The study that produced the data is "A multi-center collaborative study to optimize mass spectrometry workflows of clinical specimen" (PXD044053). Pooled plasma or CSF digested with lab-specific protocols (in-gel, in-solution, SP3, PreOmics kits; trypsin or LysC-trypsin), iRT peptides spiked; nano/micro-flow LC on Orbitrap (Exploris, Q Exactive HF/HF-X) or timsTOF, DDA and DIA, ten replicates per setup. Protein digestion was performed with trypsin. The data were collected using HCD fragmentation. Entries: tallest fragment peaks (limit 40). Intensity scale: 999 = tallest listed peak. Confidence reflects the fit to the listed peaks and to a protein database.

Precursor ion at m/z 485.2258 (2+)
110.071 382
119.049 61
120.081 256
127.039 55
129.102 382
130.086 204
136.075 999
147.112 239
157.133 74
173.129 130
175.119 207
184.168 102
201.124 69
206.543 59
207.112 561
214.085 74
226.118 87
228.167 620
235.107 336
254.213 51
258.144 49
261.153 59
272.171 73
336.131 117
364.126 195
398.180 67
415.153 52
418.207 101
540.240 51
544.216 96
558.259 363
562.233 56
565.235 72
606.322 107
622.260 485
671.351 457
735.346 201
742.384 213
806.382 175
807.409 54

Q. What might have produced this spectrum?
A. YALGM[Oxidation]QDR
How sure: very high

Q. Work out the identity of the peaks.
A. 136.075 (imm. Y), 207.112 (a2), 622.260 (y5), 671.351 (y6-CH4SO), 558.259 (y5-CH4SO), 235.107 (b2), 742.384 (y7-CH4SO), 175.119 (y1), 735.346 (y6), 806.382 (y7), 418.207 (y3), 565.235 (y4)